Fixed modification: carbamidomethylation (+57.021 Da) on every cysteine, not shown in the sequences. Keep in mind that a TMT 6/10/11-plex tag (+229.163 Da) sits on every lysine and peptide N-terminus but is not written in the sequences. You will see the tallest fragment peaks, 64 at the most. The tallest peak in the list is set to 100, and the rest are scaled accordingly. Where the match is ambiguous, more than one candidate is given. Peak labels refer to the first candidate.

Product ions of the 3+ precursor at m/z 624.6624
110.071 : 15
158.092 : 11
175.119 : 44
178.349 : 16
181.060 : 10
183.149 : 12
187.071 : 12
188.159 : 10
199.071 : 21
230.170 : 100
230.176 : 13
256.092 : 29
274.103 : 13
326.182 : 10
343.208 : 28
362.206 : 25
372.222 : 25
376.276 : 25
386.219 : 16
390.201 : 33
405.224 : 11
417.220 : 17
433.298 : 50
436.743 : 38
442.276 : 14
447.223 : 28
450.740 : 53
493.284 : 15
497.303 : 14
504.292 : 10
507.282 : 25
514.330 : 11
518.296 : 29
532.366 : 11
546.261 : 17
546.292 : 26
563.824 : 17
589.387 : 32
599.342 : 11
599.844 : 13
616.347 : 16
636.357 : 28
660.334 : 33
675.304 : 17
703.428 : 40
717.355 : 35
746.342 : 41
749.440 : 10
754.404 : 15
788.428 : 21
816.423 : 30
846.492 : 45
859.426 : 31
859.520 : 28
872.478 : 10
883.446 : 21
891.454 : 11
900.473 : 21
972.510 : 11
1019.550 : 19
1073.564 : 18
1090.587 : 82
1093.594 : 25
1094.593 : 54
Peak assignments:
158.092,y1-NH3
175.119,y1
230.170,intact tag
386.219,b4 2+
417.220,y3
450.740,b5 2+
497.303,b2-NH3
507.282,b6 2+
514.330,b2
546.261,y4
563.824,b7 2+
599.342,b8 2+
599.844,b8 2+ iso1
675.304,y5
746.342,y6
754.404,b4-NH3
859.426,y7
872.478,a5
883.446,b5-NH3
900.473,b5
972.510,y8
Peptide call: RQQEELLAEENQR, probability 99%
Modifications: only the fixed ones | Calculated mass: 1870.9700 Da | Error: -2.5 ppm | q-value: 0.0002 | Order not shown by the fragments: R1-Q2, Q3-E4, N11-Q12

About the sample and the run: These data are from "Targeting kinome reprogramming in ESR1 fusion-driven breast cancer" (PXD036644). The study covers Homo sapiens and Mus musculus. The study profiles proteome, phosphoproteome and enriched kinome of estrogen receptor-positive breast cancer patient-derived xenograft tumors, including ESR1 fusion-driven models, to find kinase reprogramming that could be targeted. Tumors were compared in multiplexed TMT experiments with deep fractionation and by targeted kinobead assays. Sample details: material: patient-derived xenograft tumor; clinical group: ER-positive breast cancer; fraction: 04. Protease: trypsin. Data were collected with HCD fragmentation on LTQ Orbitrap.